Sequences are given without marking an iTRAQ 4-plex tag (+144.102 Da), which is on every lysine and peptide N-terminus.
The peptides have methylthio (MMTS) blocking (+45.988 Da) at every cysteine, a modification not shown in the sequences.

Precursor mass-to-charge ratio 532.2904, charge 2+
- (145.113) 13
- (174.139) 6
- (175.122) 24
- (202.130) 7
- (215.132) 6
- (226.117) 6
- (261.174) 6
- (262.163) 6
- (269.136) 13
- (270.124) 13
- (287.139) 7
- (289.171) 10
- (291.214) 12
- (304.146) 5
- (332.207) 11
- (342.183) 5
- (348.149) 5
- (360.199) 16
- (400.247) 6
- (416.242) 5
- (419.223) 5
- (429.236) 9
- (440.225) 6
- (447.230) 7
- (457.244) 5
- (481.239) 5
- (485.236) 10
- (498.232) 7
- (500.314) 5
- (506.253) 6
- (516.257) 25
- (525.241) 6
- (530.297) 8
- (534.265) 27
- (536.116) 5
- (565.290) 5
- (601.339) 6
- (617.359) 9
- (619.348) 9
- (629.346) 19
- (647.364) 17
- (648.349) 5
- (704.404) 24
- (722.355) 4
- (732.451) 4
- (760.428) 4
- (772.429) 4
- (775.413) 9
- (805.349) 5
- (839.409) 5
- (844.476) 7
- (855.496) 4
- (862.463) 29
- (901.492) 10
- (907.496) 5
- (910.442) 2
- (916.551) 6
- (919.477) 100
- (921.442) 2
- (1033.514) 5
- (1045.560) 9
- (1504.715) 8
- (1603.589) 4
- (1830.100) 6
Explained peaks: 175.122 y1+ +R, 617.359 y5+, 704.404 y6+ +S, 862.463 y8+ +SA, 202.130 b1+ +G, 360.199 b3+ +SA, 447.230 b4+ +S, 534.265 b5+ +S, 760.428 b7+ +LL, 287.139 y2-NH3+, 342.183 b3-H2O+, 516.257 b5-H2O+, 629.346 b6-H2O+, 174.139 a1+, 332.207 a3+
Candidate: GSASSLLER
Est. probability: 0.99
Next best: none found
Mods: only the fixed ones
Calculated monoisotopic mass: 1062.5791 Da
Precursor error: -12.1 ppm
Explained intensity: 34%
Cleavages seen: 6 of 8
Observed mass: 1062.566 Da

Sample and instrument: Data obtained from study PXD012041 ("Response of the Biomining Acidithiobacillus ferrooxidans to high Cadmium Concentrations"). The specimen is from Acidithiobacillus ferrooxidans ATCC 53993. The sample: strain: ATCC 53993; material: cells; itraq mix: control (114), adapted to 100 mM CdSO4 (115), 60 min shock in 75 mM CdSO4 (116). Digested with trypsin. For these measurements the instrument was TripleTOF 5600.